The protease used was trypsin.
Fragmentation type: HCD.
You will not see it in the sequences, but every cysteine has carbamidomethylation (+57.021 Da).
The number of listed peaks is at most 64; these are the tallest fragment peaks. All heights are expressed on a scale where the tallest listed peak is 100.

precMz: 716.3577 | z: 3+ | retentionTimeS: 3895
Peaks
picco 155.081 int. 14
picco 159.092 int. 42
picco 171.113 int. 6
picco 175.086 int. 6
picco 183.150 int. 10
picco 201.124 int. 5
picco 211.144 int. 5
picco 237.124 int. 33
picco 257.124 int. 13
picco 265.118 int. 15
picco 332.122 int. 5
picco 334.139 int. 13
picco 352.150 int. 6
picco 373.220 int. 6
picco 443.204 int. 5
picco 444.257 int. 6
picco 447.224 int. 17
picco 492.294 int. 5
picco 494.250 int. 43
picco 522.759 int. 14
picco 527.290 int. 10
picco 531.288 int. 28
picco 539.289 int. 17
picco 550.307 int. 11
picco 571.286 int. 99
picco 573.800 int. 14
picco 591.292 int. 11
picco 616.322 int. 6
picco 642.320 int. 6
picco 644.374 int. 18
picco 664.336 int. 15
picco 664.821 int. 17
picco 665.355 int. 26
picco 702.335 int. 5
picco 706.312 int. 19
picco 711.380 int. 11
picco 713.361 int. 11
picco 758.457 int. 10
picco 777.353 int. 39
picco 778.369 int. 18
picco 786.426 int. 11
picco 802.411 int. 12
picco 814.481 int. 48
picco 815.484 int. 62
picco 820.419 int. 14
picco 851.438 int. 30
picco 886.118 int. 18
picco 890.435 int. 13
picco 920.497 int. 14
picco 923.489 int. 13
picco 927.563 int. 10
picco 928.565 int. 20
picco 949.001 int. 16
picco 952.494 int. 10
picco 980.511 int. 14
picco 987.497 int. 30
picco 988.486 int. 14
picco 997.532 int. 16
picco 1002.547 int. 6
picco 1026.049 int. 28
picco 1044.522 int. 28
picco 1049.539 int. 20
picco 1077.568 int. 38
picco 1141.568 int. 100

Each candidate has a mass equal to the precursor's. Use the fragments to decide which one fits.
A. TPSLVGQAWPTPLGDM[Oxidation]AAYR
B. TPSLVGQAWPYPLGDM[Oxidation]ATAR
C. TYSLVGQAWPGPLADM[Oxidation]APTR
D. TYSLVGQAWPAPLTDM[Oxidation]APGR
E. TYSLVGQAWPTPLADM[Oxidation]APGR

Answer: C
b and y ion matches: 0 for A, 0 for B, 15 for C, 8 for D and 8 for E.

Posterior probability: 99%
Identified fragments: 1141.568 -> y11; 571.286 -> y11^2; 494.250 -> y9^2; 159.092 -> immonium W; 777.353 -> y7; 1077.568 -> y11-CH4SO; 237.124 -> a2; 987.497 -> y9; 1044.522 -> y10; 706.312 -> y6; 447.224 -> b4-H2O; 539.289 -> y11-CH4SO^2; 265.118 -> b2; 155.081 -> internal-PG; 980.511 -> y10-CH4SO; 988.486 -> b9-H2O; 522.759 -> y10^2; 820.419 -> b8; 334.139 -> b3-H2O; 890.435 -> y8; 923.489 -> y9-CH4SO; 257.124 -> internal-GQA; 802.411 -> b8-H2O; 713.361 -> y7-CH4SO; 591.292 -> y5; 183.150 -> internal-PL-CO; 527.290 -> y5-CH4SO; 373.220 -> y3; 352.150 -> b3; 444.257 -> y4; 642.320 -> y6-CH4SO; 211.144 -> internal-PL; 201.124 -> internal-SL; 443.204 -> internal-GQAW